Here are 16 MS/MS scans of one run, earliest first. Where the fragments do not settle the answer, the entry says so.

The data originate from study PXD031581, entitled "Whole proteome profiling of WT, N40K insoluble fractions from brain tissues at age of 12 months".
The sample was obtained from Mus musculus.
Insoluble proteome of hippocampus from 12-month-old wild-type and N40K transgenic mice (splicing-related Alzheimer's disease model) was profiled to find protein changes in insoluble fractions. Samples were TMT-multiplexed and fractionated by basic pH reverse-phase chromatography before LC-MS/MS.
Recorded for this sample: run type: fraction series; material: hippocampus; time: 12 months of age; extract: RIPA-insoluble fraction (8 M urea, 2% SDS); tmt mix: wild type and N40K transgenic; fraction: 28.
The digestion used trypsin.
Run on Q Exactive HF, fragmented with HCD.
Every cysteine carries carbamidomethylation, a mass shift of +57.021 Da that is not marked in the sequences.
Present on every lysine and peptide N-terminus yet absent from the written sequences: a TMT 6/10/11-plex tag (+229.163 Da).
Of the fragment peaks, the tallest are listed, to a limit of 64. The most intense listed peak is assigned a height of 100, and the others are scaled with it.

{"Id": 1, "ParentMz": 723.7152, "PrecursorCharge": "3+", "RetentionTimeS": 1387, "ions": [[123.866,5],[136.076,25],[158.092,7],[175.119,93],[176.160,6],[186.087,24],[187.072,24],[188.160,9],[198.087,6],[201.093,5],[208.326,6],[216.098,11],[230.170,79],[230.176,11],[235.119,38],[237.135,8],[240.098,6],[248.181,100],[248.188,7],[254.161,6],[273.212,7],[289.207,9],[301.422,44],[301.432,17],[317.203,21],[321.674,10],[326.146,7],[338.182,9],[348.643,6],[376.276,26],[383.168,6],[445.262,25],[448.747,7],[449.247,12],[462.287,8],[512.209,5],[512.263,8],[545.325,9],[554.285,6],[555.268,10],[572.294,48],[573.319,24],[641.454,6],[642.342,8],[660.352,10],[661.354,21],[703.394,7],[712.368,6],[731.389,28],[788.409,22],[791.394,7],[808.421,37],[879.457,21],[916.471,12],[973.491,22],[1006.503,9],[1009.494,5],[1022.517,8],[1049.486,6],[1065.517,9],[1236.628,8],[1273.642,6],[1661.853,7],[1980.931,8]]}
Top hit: SQQSAGQGLGEAPRPHYR picked at isotope +1
Match probability: 99%
Fragment matches: Imm-Y = 136.076, y1-NH3 = 158.092, y1 = 175.119, int. GQ = 186.087, int. GE = 187.072, int. QS-H2O = 198.087, int. QS = 216.098, whole tag = 230.170, int. PH = 235.119, int. PR = 254.161, a1 = 289.207, b1 = 317.203, y2 = 338.182, b2 = 445.262, y7(2+) = 448.747, y7(2+) iso1 = 449.247, a3 = 545.325, y4-H2O = 554.285, y4-NH3 = 555.268, y4 = 572.294, b3 = 573.319, b4-H2O = 642.342, b4 = 660.352, b4 iso1 = 661.354, a5 = 703.394, b5 = 731.389, b6 = 788.409, y6-NH3 = 808.421, y7-NH3 = 879.457, b7 = 916.471, b8 = 973.491, y9-NH3 = 1065.517

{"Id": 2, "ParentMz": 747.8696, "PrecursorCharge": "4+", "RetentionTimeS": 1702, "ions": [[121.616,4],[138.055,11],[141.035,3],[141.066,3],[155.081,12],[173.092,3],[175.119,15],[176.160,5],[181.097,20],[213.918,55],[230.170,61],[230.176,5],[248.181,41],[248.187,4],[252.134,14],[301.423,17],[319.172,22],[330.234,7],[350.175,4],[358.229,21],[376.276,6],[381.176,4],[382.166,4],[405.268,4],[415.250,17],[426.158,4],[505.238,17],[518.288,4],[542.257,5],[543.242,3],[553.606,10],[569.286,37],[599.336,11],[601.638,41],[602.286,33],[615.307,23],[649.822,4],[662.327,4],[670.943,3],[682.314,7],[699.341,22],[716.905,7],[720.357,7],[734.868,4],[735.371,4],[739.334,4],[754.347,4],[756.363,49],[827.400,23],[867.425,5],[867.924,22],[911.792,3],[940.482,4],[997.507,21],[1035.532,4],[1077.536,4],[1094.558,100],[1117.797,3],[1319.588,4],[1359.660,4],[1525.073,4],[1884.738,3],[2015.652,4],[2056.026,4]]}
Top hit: QGPSGSSGERGPP[Oxidation]GPM[Oxidation]GPPGLAGPPGESGR
Match probability: 45%
Other possibilities: QGPSGSSGERGPP[Oxidation]GP[Oxidation]MGPPGLAGPPGESGR 10%; QGPSGSSGERGPP[Oxidation]GPMGP[Oxidation]PGLAGPPGESGR 10%
Fragment matches (first sequence): int. GP = 155.081, y1 = 175.119, whole tag = 230.170, int. GPP = 252.134, y3 = 319.172, a1 = 330.234, y7(2+) = 350.175, b1 = 358.229, int. PPGE = 381.176, b2 = 415.250, y5 = 505.238, b4 = 599.336, y6 = 602.286, b11(2+) = 615.307, y7-NH3 = 682.314, y7 = 699.341, b13(2+) = 720.357, y8-NH3 = 739.334, y8 = 756.363, y9 = 827.400, y10 = 940.482, y11 = 997.507, y12-NH3 = 1077.536, y12 = 1094.558

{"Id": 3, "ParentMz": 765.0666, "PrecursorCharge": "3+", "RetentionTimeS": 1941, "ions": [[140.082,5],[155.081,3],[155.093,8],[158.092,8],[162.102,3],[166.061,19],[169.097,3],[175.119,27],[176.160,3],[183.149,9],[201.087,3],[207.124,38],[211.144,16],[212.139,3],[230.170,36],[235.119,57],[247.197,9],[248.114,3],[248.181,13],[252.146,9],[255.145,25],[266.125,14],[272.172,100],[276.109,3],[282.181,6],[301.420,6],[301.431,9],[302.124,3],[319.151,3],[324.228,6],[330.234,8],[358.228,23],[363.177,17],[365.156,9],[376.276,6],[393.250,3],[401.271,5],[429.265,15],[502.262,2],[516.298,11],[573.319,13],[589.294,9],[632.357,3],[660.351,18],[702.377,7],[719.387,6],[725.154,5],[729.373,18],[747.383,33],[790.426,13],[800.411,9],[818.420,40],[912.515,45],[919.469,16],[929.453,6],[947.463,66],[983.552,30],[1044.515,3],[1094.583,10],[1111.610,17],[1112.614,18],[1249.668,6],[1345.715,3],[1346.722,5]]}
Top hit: QASGSSAEPHQAPLLSTEPR picked at isotope +1
Match probability: 99%
Fragment matches: y1-NH3 = 158.092, int. AP = 169.097, y1 = 175.119, int. PL-CO = 183.149, int. AE = 201.087, int. PH-CO = 207.124, int. PL = 211.144, whole tag = 230.170, int. PH = 235.119, y2-NH3 = 255.145, int. HQ = 266.125, y2 = 272.172, int. APL = 282.181, int. PLL = 324.228, a1 = 330.234, b1 = 358.228, int. PHQ = 363.177, a2 = 401.271, b2 = 429.265, y4 = 502.262, b3 = 516.298, b4 = 573.319, y5 = 589.294, a5 = 632.357, b5 = 660.351, y6 = 702.377, a6 = 719.387, b6-H2O = 729.373, b6 = 747.383, a7 = 790.426, b7-H2O = 800.411, b7 = 818.420, y8 = 912.515, a8 = 919.469, b8-H2O = 929.453, b8 = 947.463, y9 = 983.552, b9 = 1044.515, y10-NH3 = 1094.583, y10 = 1111.610, y10 iso1 = 1112.614, y12 = 1345.715, y12 iso1 = 1346.722

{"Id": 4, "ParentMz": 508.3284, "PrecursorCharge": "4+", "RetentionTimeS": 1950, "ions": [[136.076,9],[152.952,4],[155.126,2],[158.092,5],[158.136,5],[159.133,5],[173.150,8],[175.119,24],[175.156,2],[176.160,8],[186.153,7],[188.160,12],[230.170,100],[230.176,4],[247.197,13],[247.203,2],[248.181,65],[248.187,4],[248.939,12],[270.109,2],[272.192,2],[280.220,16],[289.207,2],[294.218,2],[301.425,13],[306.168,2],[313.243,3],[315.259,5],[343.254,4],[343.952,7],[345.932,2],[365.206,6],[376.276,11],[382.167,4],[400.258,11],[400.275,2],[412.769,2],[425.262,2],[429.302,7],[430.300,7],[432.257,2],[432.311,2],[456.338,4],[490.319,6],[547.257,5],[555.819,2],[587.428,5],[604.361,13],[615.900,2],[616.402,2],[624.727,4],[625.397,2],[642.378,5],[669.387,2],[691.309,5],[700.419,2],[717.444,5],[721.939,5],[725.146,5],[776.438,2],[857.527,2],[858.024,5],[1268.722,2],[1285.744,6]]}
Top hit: KPDGVKINNK picked at isotope +1
Match probability: 85%
Fragment matches: whole tag = 230.170, b1(2+) = 294.218, y1 = 376.276, b3(2+) = 400.258, y2 = 490.319, b1 = 587.428, y3 = 604.361, y7(2+) = 615.900, y7(2+) iso1 = 616.402, y4-NH3 = 700.419, y4 = 717.444, y9(2+) = 721.939

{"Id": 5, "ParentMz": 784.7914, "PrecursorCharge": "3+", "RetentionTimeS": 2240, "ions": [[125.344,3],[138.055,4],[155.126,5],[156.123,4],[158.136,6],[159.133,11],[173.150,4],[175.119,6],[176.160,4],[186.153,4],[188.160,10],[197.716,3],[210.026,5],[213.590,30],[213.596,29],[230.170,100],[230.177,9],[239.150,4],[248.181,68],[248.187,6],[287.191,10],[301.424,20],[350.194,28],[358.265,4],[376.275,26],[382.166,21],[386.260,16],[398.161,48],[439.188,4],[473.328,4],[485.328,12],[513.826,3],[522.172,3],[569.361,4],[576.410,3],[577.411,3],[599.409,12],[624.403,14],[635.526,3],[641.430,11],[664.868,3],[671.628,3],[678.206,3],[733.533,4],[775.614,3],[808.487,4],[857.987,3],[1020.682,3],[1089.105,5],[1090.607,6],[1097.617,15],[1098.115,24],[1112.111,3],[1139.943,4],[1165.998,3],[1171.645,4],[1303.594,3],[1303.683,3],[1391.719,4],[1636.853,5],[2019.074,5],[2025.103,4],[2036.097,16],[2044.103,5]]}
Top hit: GVVRPSMSQCSSLKK picked at isotope +1
Match probability: 99%
Fragment matches: whole tag = 230.170, b1 = 287.191, a2 = 358.265, y1 = 376.275, b2 = 386.260, b3 = 485.328, b4-NH3 = 624.403, b4 = 641.430, y2 = 733.533, b6-NH3 = 808.487, y5 = 1020.682, b9 = 1171.645

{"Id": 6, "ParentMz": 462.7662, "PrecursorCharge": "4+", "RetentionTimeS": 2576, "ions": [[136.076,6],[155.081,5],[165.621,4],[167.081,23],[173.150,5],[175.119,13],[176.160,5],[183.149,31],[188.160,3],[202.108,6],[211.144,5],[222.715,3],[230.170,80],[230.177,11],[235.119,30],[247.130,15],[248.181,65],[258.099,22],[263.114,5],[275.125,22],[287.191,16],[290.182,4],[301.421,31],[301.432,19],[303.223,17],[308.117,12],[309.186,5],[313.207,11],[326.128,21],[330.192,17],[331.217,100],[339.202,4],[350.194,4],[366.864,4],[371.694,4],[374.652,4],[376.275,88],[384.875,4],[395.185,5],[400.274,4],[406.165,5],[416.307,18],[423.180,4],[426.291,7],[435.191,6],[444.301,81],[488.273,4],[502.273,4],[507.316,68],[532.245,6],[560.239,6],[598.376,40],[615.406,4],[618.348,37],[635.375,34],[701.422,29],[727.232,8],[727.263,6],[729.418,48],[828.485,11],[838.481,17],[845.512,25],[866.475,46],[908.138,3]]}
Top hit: TLPGMHHPIQMK
Match probability: 99%
Fragment matches: int. PG = 155.081, int. LP-CO = 183.149, int. LP = 211.144, whole tag = 230.170, int. HP = 235.119, int. HH-CO = 247.130, int. HH = 275.125, a1 = 303.223, int. GMH = 326.128, b1 = 331.217, int. PIQ = 339.202, y1 = 376.275, int. MHH = 406.165, a2 = 416.307, int. PGMH = 423.180, b2-H2O = 426.291, b2 = 444.301, b7(2+) = 502.273, y2 = 507.316, int. PGMHH = 560.239, b4 = 598.376, y3-NH3 = 618.348, y3 = 635.375, a5 = 701.422, b5 = 729.418, y5-NH3 = 828.485, a6 = 838.481, y5 = 845.512, b6 = 866.475

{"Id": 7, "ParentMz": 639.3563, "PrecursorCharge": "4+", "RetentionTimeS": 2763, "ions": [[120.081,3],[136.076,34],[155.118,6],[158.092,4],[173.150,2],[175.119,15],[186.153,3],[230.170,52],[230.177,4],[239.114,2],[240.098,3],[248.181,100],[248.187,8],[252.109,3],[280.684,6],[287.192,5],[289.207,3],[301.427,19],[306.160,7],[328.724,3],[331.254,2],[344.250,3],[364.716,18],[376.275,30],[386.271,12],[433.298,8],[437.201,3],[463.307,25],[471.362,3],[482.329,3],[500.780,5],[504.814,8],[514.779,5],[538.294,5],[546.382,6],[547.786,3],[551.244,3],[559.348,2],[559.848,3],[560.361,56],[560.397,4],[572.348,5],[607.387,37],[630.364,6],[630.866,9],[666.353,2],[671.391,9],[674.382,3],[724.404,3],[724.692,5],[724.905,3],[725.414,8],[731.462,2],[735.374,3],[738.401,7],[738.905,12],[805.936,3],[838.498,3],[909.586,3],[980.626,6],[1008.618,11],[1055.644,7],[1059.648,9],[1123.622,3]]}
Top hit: RIPPPFAHNSEYVQQPSK picked at isotope +1
Match probability: 90%
Fragment matches: Imm-F = 120.081, Imm-Y = 136.076, whole tag = 230.170, y3(2+) = 280.684, y1 = 376.275, b1 = 386.271, y2 = 463.307, a2 = 471.362, b2-NH3 = 482.329, b7(2+) = 504.814, y3 = 560.361, b9(2+) = 630.364, b9(2+) iso1 = 630.866, y4-NH3 = 671.391, b11(2+) = 738.401, b11(2+) iso1 = 738.905, a7 = 980.626, b7 = 1008.618

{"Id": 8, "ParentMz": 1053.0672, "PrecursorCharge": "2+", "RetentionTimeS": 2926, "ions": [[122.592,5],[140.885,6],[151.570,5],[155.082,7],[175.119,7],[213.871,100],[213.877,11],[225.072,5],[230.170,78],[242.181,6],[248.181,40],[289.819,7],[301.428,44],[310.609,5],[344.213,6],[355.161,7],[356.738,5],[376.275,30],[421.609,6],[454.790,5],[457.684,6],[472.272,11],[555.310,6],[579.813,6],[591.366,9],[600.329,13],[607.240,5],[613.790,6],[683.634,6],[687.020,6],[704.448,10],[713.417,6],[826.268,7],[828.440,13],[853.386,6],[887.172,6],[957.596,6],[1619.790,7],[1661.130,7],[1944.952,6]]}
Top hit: NQQLDSENIELSQK picked at isotope +1
Match probability: 95%
Fragment matches: whole tag = 230.170, b1 = 344.213, y1 = 376.275, b2 = 472.272, y3 = 591.366, b3 = 600.329, y4 = 704.448, b4 = 713.417, b5 = 828.440

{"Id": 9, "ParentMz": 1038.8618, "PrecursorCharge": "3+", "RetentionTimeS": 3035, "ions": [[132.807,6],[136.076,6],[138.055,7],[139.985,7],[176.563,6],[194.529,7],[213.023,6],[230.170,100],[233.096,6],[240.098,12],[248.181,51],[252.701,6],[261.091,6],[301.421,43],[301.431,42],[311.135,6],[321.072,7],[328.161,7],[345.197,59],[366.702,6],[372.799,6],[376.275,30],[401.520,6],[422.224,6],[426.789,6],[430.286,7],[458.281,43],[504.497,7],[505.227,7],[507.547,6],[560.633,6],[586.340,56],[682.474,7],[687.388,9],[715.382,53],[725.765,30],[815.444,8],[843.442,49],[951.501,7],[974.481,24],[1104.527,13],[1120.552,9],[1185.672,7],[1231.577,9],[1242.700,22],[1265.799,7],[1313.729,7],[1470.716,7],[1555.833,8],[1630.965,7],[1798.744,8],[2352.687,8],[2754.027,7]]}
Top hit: DLQEQMEQAQQGGQAGPGQEELRK picked at isotope +1
Match probability: 95%
Fragment matches: whole tag = 230.170, int. ME-CO = 233.096, int. ME = 261.091, int. QAQ = 328.161, b1 = 345.197, y1 = 376.275, a2 = 430.286, b2 = 458.281, b3 = 586.340, a4 = 687.388, b4 = 715.382, a5 = 815.444, b5 = 843.442, b6 = 974.481, y8 = 1185.672, b8 = 1231.577, y9 = 1242.700, y10 = 1313.729, y13 = 1555.833

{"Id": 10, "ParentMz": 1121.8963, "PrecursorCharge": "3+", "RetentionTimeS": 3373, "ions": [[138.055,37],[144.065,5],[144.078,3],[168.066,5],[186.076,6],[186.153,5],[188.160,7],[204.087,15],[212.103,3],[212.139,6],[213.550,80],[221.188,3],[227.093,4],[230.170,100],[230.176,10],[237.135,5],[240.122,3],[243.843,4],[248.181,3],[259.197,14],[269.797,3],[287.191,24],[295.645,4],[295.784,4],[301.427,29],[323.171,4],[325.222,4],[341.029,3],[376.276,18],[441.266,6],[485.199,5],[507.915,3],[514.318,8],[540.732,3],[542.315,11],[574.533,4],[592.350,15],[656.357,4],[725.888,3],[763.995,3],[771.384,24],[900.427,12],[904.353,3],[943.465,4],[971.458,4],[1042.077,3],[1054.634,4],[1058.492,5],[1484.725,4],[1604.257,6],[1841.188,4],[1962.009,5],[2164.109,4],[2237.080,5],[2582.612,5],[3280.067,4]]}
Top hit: GPGTGGDEASAAGGSPPQPPRLEYYESEK picked at isotope +1
Match probability: 90%
Fragment matches: whole tag = 230.170, a1 = 259.197, b1 = 287.191, int. PPQ = 323.171, y1 = 376.276, b3 = 441.266, int. PGTGGD = 485.199, a4 = 514.318, b4 = 542.315, y3 = 592.350, b6 = 656.357, b7 = 771.384, b8 = 900.427, a9 = 943.465, b9 = 971.458, b10 = 1058.492, y14 = 1962.009

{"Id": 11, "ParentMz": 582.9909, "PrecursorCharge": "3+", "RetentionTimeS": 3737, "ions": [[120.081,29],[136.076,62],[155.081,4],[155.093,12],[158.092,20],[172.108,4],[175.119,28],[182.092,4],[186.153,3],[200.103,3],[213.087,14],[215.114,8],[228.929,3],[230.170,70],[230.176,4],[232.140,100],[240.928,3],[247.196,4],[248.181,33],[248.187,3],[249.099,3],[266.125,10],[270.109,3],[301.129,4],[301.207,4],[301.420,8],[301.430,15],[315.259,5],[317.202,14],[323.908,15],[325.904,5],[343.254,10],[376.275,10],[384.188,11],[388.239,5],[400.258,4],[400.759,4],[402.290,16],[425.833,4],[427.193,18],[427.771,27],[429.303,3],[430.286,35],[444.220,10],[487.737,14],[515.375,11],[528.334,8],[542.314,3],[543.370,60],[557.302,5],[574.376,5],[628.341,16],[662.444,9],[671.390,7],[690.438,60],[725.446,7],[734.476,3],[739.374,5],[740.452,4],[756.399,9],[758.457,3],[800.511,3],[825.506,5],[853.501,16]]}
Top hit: SIIFYHQALPDGR picked at isotope +1
Match probability: 99%
Fragment matches: Imm-F = 120.081, Imm-Y = 136.076, y1-NH3 = 158.092, int. QA-CO = 172.108, y1 = 175.119, int. QA = 200.103, int. PD = 213.087, y2-NH3 = 215.114, whole tag = 230.170, y2 = 232.140, int. HQ = 266.125, int. PDG = 270.109, int. YH = 301.129, b1 = 317.202, a2 = 402.290, y4-NH3 = 427.193, b2 = 430.286, y4 = 444.220, a3 = 515.375, b3 = 543.370, y5 = 557.302, y6 = 628.341, a4 = 662.444, b4 = 690.438, y7-NH3 = 739.374, y7 = 756.399, a5 = 825.506, b5 = 853.501

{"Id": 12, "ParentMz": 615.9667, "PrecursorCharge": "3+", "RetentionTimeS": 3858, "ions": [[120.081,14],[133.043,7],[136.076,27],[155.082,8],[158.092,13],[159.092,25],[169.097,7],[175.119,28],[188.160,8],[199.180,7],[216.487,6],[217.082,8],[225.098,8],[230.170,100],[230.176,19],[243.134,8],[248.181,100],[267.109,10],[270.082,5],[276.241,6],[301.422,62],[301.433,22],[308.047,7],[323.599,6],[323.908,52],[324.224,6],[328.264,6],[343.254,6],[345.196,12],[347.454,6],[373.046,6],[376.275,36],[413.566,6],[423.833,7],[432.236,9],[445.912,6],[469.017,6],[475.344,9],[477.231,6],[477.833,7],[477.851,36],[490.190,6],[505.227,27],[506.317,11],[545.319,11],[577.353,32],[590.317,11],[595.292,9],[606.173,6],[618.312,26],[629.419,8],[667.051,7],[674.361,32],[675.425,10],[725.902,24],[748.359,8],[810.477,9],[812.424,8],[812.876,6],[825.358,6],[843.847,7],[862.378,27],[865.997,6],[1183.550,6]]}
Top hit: DCLEDTAHELWAR picked at isotope +1
Match probability: 99%
Fragment matches: Imm-C(cam) = 133.043, y1-NH3 = 158.092, Imm-W = 159.092, y1 = 175.119, whole tag = 230.170, b1 = 345.196, y3 = 432.236, a2 = 477.231, b2 = 505.227, y4 = 545.319, a3 = 590.317, b3 = 618.312, y5 = 674.361, b5 = 862.378

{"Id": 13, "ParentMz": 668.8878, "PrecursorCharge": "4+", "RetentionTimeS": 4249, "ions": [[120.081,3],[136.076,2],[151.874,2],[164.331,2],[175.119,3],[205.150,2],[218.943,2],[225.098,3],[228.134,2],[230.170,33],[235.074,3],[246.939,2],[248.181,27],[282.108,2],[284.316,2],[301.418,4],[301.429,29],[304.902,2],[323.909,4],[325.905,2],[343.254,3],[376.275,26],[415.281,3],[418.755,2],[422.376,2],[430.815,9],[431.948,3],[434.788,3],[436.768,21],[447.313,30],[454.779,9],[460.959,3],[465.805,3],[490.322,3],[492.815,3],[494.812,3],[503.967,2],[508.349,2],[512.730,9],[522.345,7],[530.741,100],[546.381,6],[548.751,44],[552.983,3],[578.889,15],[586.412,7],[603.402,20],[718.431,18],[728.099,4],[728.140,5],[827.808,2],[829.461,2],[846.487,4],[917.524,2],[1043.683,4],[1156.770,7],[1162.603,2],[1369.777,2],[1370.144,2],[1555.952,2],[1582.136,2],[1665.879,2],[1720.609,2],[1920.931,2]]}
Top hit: KLETLLHSM[Oxidation]EVAQN[Deamidated]GVAK
Match probability: 95%
Other possibilities: KLETLLH[Oxidation]SMEVAQN[Deamidated]GVAK 5%
Fragment matches (first sequence): int. GVA = 228.134, whole tag = 230.170, y1 = 376.275, b3(2+) = 415.281, b7(3+) = 431.948, y2 = 447.313, b8(3+) = 460.959, b4(2+) = 465.805, b5(2+) = 522.345, y3 = 546.381, b10(3+) = 552.983, b6(2+) = 578.889, y4 = 603.402, y5 = 718.431, y6-NH3 = 829.461, y6 = 846.487, y7 = 917.524, b5 = 1043.683, b6 = 1156.770

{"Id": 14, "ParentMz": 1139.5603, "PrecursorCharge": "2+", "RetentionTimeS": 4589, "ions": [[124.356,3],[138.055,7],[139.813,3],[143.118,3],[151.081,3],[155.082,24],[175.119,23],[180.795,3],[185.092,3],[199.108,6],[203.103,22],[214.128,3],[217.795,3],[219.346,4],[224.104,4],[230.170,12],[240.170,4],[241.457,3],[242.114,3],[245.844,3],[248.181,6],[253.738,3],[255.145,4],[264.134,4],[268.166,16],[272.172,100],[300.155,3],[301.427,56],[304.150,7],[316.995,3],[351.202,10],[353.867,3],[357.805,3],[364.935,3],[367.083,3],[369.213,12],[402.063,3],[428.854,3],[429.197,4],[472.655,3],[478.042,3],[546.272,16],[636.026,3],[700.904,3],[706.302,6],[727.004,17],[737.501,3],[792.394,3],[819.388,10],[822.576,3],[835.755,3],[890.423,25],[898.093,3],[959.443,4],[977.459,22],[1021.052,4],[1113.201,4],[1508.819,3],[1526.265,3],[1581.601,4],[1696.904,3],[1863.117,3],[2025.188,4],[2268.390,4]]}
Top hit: SNDCLASPTTELTSPGLTPS picked at isotope +1
Match probability: 90%
Fragment matches: y2-H2O = 185.092, y2 = 203.103, int. SPG-H2O = 224.104, whole tag = 230.170, int. SPG = 242.114, int. PGL = 268.166, int. PTT = 300.155, y3 = 304.150, int. LASP = 369.213, int. PTTE = 429.197, b3 = 546.272, b4 = 706.302, b5 = 819.388, b6 = 890.423, b7-H2O = 959.443, b7 = 977.459

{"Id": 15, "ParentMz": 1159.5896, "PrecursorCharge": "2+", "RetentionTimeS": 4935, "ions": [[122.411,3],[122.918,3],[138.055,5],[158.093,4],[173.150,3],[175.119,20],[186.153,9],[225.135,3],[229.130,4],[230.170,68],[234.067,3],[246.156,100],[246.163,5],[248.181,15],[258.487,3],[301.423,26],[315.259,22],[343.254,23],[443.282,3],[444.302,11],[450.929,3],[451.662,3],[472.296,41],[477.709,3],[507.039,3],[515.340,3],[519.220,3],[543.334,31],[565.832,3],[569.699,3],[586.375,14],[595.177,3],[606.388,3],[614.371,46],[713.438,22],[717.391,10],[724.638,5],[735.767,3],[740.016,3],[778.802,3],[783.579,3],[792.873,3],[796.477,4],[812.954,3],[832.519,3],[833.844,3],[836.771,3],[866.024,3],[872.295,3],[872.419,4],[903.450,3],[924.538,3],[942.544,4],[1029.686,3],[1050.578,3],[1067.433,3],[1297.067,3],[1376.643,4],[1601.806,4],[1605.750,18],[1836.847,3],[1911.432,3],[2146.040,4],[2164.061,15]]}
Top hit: LEAAVTQSEQQ[Deamidated]GEAALTDAR
Match probability: 50%
Other possibilities: LEAAVTQSEQ[Deamidated]QGEAALTDAR 45%
Fragment matches (first sequence): y1-NH3 = 158.093, y1 = 175.119, y2-NH3 = 229.130, whole tag = 230.170, y2 = 246.156, a1 = 315.259, b1 = 343.254, a2 = 444.302, b2 = 472.296, a3 = 515.340, b3 = 543.334, a4 = 586.375, b4 = 614.371, b5 = 713.438, y7 = 717.391, b6-H2O = 796.477, y9 = 903.450, b7-H2O = 924.538, b7 = 942.544

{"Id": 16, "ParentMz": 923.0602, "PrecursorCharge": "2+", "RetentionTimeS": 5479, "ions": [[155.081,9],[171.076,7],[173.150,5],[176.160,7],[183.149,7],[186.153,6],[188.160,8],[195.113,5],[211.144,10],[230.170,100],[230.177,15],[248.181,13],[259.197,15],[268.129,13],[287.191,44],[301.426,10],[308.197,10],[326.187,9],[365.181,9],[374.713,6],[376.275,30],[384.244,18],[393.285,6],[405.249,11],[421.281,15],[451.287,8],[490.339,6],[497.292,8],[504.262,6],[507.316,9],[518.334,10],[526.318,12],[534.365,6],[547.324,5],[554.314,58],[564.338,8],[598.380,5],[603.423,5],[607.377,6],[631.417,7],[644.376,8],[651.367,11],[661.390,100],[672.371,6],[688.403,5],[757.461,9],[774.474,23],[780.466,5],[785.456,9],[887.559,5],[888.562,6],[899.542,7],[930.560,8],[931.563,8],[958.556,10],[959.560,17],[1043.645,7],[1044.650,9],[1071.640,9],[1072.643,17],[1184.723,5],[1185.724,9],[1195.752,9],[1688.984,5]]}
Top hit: GPP[Oxidation]GPPPLILPGMK
Match probability: 75%
Fragment matches: int. GP = 155.081, int. P[Oxidation]G = 171.076, int. PL-CO = 183.149, int. PP = 195.113, int. PL = 211.144, whole tag = 230.170, a1 = 259.197, int. PP[Oxidation]G = 268.129, b1 = 287.191, int. PPL = 308.197, int. PP[Oxidation]GP = 365.181, y1 = 376.275, b2 = 384.244, int. PPPL = 405.249, int. PPLI = 421.281, b3 = 497.292, y2 = 507.316, int. PPPLI = 518.334, a4 = 526.318, int. PPLIL = 534.365, b4 = 554.314, y3 = 564.338, int. PPPLIL = 631.417, b5 = 651.367, y4 = 661.390, y5 = 774.474, y6 = 887.559, a8 = 930.560, a8 iso1 = 931.563, b8 = 958.556, a9 = 1043.645, a9 iso1 = 1044.650, b9 = 1071.640, b10 = 1184.723